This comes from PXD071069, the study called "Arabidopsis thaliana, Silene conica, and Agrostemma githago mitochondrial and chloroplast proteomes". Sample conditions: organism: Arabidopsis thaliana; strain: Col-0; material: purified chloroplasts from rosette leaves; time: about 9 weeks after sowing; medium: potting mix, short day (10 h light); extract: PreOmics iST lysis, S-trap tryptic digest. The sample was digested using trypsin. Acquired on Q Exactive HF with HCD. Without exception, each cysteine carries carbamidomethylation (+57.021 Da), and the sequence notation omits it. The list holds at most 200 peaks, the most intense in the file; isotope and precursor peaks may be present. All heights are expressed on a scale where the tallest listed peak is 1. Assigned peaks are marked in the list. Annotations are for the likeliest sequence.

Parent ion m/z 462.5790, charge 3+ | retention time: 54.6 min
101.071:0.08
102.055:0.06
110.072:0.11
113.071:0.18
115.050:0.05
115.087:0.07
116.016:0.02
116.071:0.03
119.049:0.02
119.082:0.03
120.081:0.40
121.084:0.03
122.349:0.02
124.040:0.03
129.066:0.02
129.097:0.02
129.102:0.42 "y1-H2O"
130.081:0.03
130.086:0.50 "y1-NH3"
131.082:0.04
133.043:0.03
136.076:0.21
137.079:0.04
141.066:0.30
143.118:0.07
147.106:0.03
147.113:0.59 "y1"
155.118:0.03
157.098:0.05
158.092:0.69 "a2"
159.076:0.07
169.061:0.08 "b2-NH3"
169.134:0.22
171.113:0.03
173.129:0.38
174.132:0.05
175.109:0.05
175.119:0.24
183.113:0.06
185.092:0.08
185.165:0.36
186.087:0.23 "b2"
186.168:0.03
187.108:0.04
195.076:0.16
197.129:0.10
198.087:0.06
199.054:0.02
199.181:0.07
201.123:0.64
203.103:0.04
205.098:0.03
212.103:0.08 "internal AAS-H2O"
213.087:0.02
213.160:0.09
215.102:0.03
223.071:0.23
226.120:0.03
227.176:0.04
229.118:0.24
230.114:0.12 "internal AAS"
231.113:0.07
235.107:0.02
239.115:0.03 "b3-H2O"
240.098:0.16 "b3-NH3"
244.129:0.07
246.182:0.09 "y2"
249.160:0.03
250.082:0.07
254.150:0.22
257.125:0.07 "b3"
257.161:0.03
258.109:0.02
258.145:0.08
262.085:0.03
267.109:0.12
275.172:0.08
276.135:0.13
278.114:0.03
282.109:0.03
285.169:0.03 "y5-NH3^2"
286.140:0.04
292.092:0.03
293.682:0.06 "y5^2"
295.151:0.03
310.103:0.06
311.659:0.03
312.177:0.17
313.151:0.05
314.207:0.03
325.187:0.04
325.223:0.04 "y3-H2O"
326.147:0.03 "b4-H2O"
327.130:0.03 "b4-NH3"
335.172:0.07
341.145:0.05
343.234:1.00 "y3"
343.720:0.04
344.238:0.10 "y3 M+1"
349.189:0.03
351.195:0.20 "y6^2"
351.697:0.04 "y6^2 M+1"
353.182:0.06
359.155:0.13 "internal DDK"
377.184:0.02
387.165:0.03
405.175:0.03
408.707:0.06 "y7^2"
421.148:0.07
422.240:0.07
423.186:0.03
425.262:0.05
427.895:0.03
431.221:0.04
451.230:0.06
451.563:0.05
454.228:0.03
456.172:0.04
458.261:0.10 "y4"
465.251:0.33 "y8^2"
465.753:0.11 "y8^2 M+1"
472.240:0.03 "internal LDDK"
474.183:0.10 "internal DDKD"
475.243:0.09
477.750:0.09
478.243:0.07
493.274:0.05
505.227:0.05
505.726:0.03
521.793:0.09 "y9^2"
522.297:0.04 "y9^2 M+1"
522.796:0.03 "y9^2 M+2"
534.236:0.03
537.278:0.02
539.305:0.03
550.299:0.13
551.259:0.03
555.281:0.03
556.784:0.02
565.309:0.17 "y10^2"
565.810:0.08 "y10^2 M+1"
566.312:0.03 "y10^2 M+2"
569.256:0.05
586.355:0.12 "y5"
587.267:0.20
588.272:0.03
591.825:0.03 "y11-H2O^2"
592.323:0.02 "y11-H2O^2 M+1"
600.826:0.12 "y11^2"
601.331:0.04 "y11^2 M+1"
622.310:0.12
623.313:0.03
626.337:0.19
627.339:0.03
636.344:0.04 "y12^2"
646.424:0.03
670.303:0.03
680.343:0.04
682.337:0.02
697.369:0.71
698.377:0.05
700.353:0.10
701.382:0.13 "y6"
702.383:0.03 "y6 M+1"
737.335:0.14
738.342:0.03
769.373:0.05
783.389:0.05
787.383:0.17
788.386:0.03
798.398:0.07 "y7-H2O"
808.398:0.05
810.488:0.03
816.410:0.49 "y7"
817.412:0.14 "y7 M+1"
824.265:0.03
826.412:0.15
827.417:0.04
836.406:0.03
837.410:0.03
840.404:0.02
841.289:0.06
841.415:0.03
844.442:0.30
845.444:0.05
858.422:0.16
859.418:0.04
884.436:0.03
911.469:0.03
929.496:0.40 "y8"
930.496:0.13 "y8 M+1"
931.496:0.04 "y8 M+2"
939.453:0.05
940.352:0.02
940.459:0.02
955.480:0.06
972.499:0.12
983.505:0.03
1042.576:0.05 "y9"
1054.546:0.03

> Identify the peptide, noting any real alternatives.
NAASLLDDKDPVK
How sure: secure
Apparently also in the isolation window: VITTQFASNIHR, 3+, precursor 462.92. Ions: y1 (175.12), b2 (213.16), y2 (312.18), b3 (314.21), y3 (425.26), y4 (539.31), y5 (626.34), y6 (697.37), y7 (844.44), y8 (972.50)